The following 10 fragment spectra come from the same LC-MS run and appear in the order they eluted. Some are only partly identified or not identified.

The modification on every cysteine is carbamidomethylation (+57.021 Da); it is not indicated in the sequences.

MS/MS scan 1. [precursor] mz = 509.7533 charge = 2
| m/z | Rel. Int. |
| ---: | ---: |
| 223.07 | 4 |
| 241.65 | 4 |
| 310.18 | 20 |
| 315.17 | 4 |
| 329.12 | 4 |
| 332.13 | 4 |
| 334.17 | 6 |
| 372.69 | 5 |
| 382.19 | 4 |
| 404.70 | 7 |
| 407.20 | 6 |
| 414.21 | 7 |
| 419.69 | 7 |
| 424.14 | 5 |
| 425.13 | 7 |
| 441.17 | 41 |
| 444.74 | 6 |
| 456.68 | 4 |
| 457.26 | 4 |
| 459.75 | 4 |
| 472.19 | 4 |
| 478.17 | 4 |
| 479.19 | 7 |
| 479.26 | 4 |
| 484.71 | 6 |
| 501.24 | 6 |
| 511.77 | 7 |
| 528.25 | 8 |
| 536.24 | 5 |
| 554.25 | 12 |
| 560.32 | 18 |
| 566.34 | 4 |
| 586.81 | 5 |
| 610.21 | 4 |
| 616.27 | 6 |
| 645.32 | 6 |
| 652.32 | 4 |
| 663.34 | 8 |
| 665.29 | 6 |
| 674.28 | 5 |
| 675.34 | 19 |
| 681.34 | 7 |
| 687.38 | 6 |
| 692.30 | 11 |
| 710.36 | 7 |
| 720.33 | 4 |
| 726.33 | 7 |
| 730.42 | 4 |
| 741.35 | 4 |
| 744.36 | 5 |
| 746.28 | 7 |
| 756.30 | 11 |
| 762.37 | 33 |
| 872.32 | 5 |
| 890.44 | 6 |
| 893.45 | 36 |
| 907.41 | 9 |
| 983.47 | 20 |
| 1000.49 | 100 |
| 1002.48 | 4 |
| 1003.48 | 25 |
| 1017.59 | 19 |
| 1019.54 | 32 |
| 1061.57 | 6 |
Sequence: QQSDIHYK [0.90]
Modified residues: none
Formula: C44H67N13O15
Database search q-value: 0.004
Peak assignments: 310.18 is y2, 372.69 is y6-H2O++, 414.21 is int. IHY, 441.17 is b4-H2O, 501.24 is prec-NH3++, 554.25 is b5-H2O, 560.32 is y4, 675.34 is y5, 692.30 is b6-NH3, 744.36 is y6-H2O, 762.37 is y6, 890.44 is y7

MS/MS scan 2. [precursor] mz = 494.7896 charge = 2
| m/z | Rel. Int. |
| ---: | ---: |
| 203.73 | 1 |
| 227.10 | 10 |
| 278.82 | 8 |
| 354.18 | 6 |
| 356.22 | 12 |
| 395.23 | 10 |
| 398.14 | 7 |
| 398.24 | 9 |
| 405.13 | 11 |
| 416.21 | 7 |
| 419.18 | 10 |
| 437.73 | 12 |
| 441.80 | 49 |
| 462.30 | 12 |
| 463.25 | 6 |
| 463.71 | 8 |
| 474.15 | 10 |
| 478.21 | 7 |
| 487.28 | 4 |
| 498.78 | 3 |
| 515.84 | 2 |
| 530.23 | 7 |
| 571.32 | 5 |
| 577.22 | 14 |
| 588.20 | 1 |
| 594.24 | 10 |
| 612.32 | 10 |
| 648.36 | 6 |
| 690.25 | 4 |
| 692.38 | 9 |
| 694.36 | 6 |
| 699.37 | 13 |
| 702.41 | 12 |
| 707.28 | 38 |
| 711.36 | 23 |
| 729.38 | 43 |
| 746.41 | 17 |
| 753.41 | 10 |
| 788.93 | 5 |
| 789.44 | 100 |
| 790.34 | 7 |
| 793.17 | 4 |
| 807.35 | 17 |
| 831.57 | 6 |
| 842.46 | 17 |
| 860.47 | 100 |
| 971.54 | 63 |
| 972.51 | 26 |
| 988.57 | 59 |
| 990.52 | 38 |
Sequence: KAPETTTIK [0.85]
Modified residues: none
Formula: C43H77N11O15
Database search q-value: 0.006
Peak assignments: 395.23 is y7++, 462.30 is y4, 692.38 is y6, 711.36 is b7-H2O, 729.38 is b7, 789.44 is y7, 842.46 is b8, 860.47 is y8, 988.57 is prec

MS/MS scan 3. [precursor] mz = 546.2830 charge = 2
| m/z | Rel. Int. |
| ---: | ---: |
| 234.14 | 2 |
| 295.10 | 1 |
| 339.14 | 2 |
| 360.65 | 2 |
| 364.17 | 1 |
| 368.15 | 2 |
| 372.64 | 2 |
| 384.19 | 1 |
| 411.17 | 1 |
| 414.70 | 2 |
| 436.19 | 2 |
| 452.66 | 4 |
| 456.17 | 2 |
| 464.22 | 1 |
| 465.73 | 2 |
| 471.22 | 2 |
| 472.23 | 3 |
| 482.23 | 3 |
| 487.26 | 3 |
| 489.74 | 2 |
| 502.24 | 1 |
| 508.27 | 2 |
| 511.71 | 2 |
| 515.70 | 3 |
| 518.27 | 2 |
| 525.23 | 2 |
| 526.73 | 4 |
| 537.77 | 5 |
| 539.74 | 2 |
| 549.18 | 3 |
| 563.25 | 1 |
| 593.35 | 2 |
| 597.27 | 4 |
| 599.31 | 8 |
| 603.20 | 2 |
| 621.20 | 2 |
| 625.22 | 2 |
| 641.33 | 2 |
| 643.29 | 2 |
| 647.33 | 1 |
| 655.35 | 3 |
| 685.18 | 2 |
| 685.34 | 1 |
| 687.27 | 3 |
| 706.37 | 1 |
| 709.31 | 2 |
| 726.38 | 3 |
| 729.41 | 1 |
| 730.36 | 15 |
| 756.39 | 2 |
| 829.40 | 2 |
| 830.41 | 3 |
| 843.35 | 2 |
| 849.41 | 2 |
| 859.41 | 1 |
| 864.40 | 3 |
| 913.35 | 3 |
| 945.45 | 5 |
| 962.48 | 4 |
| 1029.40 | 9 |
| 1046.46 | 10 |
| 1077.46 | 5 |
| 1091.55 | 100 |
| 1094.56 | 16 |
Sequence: AREELMQSK [0.40]
Peak assignments: 234.14 is y2, 464.22 is b8-H2O++, 502.24 is y8-NH3++, 537.77 is prec-NH3++, 599.31 is b5, 730.36 is b6, 864.40 is y7, 945.45 is b8

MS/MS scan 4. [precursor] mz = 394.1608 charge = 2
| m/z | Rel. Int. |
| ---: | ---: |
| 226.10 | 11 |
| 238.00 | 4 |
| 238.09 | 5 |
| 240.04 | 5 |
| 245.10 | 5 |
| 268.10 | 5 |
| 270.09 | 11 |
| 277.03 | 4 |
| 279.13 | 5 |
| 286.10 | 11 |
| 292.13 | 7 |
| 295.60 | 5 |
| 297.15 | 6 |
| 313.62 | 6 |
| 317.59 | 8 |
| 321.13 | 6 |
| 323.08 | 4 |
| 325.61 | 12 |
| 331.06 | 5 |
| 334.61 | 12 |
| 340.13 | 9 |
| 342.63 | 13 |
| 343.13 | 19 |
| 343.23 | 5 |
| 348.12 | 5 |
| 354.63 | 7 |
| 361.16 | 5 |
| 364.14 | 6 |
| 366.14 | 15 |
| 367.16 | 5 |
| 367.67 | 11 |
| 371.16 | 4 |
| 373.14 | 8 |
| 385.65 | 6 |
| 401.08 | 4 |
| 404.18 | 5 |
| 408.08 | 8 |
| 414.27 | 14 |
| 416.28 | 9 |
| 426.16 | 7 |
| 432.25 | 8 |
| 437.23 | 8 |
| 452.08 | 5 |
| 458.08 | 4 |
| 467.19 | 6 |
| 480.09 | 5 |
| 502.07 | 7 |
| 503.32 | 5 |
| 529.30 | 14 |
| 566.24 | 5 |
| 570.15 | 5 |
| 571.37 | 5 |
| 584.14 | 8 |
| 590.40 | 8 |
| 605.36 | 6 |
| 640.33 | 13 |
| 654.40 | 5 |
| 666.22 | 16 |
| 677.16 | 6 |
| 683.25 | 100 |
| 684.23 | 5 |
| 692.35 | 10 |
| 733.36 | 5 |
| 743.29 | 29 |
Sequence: unknown

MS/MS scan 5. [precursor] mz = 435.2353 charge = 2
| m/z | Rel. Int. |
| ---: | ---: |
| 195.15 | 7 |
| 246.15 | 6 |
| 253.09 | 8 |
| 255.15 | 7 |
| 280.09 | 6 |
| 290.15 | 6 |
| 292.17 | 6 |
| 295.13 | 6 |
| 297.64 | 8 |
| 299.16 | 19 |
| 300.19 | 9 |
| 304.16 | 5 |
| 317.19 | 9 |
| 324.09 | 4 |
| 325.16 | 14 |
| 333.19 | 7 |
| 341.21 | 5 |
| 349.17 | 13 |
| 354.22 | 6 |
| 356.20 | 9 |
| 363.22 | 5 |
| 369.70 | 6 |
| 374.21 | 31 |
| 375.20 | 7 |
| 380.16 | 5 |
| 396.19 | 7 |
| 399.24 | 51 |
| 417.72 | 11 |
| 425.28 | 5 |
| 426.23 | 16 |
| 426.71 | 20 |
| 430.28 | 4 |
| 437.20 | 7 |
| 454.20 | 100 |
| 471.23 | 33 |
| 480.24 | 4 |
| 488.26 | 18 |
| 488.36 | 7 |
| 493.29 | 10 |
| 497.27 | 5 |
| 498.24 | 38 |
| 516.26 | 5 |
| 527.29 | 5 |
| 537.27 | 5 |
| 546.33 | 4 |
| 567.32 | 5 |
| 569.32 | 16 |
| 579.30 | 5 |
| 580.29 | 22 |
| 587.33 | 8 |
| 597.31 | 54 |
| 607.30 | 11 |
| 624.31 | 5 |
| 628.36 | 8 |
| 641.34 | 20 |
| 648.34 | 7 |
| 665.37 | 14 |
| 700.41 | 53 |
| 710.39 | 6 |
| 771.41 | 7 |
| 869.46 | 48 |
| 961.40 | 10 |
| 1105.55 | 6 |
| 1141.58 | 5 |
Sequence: not identified

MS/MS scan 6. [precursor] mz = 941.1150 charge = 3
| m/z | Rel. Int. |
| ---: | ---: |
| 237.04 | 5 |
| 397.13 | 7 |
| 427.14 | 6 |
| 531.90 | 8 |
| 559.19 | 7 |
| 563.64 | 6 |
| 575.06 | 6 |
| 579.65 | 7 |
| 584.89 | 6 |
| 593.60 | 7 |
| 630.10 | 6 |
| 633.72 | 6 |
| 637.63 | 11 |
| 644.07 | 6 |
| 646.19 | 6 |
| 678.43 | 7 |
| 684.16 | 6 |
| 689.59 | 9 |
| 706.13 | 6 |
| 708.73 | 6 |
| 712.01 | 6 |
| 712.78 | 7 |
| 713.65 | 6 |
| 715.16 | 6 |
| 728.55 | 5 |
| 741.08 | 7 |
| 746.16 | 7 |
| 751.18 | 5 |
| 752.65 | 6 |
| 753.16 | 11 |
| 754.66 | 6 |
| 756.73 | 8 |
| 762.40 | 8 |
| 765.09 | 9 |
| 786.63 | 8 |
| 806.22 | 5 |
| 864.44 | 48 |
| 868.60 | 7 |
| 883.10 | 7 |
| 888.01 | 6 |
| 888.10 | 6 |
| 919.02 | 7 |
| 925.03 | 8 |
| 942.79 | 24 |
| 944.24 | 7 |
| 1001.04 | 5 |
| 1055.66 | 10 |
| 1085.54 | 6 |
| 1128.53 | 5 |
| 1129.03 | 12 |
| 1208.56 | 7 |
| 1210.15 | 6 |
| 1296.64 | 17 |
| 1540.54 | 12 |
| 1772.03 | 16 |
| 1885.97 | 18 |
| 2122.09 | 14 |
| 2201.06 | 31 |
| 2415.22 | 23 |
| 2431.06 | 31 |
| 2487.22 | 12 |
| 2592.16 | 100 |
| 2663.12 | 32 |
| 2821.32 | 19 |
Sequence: unknown

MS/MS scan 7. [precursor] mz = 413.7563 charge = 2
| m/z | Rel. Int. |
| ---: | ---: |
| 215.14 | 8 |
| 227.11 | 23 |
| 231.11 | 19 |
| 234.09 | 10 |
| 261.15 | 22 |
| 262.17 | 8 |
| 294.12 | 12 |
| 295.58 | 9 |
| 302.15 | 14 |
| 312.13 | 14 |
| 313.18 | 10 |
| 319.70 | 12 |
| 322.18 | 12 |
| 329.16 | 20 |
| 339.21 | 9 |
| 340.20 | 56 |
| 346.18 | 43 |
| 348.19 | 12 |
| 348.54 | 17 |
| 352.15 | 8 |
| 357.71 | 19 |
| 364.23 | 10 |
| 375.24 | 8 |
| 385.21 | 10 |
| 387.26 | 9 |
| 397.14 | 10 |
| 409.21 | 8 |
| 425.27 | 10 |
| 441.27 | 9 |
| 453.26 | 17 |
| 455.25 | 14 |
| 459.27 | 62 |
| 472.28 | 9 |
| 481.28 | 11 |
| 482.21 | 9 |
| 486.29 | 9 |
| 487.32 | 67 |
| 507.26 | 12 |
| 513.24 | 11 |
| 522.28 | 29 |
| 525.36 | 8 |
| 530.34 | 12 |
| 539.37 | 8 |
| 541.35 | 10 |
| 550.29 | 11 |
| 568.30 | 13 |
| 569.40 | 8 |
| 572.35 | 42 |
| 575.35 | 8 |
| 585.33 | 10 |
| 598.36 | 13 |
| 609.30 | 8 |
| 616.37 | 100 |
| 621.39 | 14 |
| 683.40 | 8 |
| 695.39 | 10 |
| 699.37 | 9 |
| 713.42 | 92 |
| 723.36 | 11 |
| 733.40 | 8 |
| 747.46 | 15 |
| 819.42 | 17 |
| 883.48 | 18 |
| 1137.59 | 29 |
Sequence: IPEILNK [0.90]
Modified residues: none
Formula: C38H67N9O11
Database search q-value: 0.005
Peak assignments: 261.15 is y2, 487.32 is y4, 598.36 is y5-H2O, 616.37 is y5, 713.42 is y6

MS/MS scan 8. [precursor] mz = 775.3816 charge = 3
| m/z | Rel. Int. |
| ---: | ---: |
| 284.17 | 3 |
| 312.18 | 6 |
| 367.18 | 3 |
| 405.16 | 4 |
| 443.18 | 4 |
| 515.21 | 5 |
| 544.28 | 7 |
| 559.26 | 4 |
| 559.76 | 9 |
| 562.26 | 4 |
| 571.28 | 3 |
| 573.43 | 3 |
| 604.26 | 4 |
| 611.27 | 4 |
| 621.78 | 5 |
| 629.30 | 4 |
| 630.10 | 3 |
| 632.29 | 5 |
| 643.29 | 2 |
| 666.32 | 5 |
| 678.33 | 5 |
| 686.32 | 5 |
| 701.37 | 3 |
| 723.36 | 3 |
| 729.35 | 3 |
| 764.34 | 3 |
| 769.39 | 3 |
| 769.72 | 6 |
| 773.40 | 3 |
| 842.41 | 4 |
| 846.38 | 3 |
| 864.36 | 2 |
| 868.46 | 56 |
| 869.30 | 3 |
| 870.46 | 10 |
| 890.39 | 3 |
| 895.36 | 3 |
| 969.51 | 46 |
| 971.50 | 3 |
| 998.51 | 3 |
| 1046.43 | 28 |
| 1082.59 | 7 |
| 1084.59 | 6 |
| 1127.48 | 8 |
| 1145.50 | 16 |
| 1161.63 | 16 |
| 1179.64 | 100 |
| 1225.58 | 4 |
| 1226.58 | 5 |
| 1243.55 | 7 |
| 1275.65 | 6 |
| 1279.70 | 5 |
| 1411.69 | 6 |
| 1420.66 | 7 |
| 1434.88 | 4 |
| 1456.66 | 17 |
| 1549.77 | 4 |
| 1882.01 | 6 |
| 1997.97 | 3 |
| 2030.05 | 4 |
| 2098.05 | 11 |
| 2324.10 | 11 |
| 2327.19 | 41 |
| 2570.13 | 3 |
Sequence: no reliable match

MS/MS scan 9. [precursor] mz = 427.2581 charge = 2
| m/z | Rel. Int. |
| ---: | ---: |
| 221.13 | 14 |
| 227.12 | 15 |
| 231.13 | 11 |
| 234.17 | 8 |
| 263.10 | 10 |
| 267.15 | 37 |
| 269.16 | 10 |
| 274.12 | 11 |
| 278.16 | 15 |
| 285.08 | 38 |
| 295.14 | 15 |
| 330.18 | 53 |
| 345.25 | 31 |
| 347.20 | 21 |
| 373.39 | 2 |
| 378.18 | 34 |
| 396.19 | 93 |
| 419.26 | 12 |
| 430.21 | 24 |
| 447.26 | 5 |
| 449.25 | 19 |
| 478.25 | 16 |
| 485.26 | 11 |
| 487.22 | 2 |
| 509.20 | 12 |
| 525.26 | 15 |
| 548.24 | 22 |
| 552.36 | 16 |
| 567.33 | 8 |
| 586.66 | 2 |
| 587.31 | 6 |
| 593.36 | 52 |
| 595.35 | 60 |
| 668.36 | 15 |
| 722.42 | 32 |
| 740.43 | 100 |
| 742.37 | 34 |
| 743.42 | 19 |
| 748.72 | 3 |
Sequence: unknown

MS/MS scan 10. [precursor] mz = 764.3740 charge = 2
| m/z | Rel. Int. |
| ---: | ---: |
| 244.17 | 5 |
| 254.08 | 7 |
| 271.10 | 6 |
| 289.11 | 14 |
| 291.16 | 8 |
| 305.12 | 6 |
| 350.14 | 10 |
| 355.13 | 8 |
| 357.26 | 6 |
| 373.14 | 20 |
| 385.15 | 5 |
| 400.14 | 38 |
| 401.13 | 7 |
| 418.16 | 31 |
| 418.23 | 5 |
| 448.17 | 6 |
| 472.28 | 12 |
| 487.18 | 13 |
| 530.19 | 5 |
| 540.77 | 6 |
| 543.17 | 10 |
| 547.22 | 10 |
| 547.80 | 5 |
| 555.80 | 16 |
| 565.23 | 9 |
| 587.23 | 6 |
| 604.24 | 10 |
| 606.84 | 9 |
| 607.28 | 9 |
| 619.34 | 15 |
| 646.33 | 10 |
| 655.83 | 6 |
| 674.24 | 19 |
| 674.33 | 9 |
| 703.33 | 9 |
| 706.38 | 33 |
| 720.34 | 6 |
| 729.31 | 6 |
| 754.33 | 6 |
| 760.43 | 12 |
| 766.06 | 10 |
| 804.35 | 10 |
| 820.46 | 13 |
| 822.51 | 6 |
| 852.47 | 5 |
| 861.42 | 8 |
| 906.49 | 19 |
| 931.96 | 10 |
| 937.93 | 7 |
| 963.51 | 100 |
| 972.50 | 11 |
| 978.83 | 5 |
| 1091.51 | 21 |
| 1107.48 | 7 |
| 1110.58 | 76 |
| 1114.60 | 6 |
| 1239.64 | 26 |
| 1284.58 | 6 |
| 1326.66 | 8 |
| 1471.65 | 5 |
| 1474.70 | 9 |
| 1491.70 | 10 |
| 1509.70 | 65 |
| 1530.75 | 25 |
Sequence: not identified

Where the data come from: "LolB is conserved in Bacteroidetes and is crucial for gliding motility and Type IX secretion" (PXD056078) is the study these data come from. Sample: Flavobacterium johnsoniae. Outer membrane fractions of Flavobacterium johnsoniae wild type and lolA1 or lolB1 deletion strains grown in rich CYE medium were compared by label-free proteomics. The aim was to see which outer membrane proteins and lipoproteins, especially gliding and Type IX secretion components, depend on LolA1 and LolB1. Proteins were digested with trypsin. Instrument used: timsTOF Pro.